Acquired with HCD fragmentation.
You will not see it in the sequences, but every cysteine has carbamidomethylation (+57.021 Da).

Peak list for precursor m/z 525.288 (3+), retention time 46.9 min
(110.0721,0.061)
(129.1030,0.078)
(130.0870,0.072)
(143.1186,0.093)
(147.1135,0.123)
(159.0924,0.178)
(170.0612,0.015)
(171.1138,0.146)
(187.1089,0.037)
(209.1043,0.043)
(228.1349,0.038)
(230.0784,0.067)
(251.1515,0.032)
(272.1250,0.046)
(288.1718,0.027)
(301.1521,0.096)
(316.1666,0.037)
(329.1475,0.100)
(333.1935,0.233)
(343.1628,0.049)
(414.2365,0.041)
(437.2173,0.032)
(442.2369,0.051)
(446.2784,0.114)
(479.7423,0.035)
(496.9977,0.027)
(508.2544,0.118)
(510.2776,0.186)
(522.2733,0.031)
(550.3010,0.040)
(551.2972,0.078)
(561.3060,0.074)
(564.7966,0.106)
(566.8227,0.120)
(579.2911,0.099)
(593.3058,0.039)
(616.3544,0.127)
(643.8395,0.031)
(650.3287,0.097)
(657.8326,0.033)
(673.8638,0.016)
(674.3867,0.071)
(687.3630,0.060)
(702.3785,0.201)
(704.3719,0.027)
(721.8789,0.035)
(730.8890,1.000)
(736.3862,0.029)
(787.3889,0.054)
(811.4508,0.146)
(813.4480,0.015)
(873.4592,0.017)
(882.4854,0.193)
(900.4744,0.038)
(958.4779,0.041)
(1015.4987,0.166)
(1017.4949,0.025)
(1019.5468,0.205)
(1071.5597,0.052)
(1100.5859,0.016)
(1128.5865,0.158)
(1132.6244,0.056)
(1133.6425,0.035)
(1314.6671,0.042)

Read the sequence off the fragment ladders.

A precursor at m/z 525.288 with charge 3+ means a neutral mass of 1572.842 Da.

Beginning at water plus a proton (19.018), read the y ions from the C-terminus:
y1 147.1135: +128.0957 = K
y2 333.1935: +186.0800 = W
y3 446.2784: +113.0849 = L/I
y4 561.3060: +115.0276 = D
y5 674.3867: +113.0807 = L/I
y6 811.4508: +137.0641 = H
y7 882.4854: +71.0346 = A
y8 1019.5468: +137.0614 = H
y9 1132.6244: +113.0776 = L/I
Remainder from the last y ion to MH+: 441.23 = a gap (residues unknown)

Stepping through the b ions from the N-terminus, beginning from a proton (1.007):
b2 171.1138: +170.1065 = a gap that fits A + V, or G + L/I (order open)
b3 228.1349: +57.0211 = G
b4 343.1628: +115.0279 = D
b? 900.4744: +557.3116 = a gap (residues unknown)
b? 1128.5865: +228.1121 = a gap that fits D + L/I, or E + V, or M + P (order open)
Delta mass, final b ion to full peptide (MH+ minus water): 427.25 = a gap (residues unknown)

b 343.1628 plus y 1132.6244 differs from the neutral mass plus two protons by 99.07 = V

What the steps support is [gap 170.1065]GDVLHAHLDLWK; they leave the rest open. Each L may be isoleucine.

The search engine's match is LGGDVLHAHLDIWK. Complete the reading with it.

170.1065: LG, 170.106 by calculation
Its calculated mass is 1572.841 Da, and the precursor gives 1572.842.

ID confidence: very strong
Fragment assignments: 110.07 is Imm-H | 129.10 is y1-H2O | 130.09 is y1-NH3 | 143.12 is a2 | 147.11 is y1 | 159.09 is Imm-W | 171.11 is b2 | 209.10 is int. HA | 228.13 is b3 | 230.08 is int. GGD | 251.15 is int. LH | 272.13 is int. GDV | 316.17 is y2-NH3 | 329.15 is int. GGDV | 333.19 is y2 | 343.16 is b4 | 437.22 is int. AHLD | 446.28 is y3 | 510.28 is y8^2 | 561.31 is y4 | 564.80 is b11^2 | 566.82 is y9^2 | 616.35 is y10^2 | 673.86 is y11^2 | 674.39 is y5 | 702.38 is y12^2 | 721.88 is y13-H2O^2 | 730.89 is y13^2 | 811.45 is y6 | 882.49 is y7 | 900.47 is b9 | 1019.55 is y8 | 1100.59 is a11 | 1128.59 is b11 | 1132.62 is y9